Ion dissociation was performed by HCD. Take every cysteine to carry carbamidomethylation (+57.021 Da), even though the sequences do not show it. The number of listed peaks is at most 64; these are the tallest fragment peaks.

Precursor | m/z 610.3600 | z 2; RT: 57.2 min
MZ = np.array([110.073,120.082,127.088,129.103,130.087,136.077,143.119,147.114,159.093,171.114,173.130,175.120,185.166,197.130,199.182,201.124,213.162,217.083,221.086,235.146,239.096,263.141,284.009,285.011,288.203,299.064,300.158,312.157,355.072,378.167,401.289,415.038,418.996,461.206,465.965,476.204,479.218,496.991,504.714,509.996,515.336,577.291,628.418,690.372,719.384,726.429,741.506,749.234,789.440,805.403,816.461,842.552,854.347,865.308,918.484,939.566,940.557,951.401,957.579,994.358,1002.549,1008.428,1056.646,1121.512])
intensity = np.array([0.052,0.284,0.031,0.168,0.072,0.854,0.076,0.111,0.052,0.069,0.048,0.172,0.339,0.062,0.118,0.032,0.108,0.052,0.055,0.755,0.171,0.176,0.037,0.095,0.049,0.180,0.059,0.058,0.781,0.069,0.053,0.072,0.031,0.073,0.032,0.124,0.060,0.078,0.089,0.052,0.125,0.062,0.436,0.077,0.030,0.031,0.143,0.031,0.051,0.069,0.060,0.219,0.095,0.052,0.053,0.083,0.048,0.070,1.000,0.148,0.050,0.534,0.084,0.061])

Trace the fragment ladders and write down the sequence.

The precursor sits at m/z 610.3600 with charge 2+, so the neutral mass is 1218.705 Da.

In the y series, reading runs from the C-terminus and begins at water plus a proton (19.018):
y1 175.120: +156.102 = R
y2 288.203: +113.083 = L/I
y3 401.289: +113.086 = L/I
y4 515.336: +114.047 = N
y5 628.418: +113.082 = L/I
y6 741.506: +113.088 = L/I
y7 842.552: +101.046 = T
y8 957.579: +115.027 = D
y9 1056.646: +99.067 = V
Final y -> MH+: 163.07 = Y

b series from the N-terminal end, starting value H+ (1.007):
b2 263.141: +262.134 = possibly V + Y
b3 378.167: +115.026 = D
b4 479.218: +101.051 = T

Spectrum assigned to YVDTILNLIR (calc. 1218.697 Da). Caveat: nothing in these steps tells L from I.

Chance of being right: 99%
Assigned peaks: Y immonium 136.077 | y1 175.120 | int DT 217.083 | a2 235.146 | b2 263.141 | y2 288.203 | b3 378.167 | y3 401.289 | b4-H2O 461.206 | b4 479.218 | y4 515.336 | y5 628.418 | y6 741.506 | y7 842.552 | y8-H2O 939.566 | y8-NH3 940.557 | y8 957.579 | y9 1056.646